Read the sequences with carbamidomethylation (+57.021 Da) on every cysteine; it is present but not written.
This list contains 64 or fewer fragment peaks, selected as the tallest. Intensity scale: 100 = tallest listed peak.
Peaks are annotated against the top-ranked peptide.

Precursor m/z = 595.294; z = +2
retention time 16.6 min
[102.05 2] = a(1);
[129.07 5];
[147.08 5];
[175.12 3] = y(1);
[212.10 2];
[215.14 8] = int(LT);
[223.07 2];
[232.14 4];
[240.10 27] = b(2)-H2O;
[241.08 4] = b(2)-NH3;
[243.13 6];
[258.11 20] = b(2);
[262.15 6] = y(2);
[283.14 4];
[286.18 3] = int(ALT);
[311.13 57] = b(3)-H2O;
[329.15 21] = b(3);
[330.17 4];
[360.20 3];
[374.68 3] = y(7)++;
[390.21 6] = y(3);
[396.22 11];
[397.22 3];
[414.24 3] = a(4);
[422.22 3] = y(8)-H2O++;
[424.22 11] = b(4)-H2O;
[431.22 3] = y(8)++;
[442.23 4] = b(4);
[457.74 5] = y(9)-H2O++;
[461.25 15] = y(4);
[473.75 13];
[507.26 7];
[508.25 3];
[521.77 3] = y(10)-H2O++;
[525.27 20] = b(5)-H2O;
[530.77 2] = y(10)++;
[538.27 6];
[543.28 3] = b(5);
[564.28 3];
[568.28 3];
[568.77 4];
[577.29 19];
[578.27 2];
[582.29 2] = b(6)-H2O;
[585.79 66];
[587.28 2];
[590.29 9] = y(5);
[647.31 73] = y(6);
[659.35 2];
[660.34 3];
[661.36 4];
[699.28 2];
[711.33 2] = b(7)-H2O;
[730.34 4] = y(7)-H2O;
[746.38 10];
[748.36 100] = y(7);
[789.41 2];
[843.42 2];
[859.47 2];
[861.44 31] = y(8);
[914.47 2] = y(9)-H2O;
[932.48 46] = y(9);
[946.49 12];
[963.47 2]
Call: EQALTGEAQSR (confident)
Formula: C47H80N16O20
Monoisotopic mass: 1188.5735 Da
Residues the ladder does not order: none

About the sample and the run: Sample details: run type: standard. Precursor fragmentation: HCD. Sample: chemically synthesised peptides.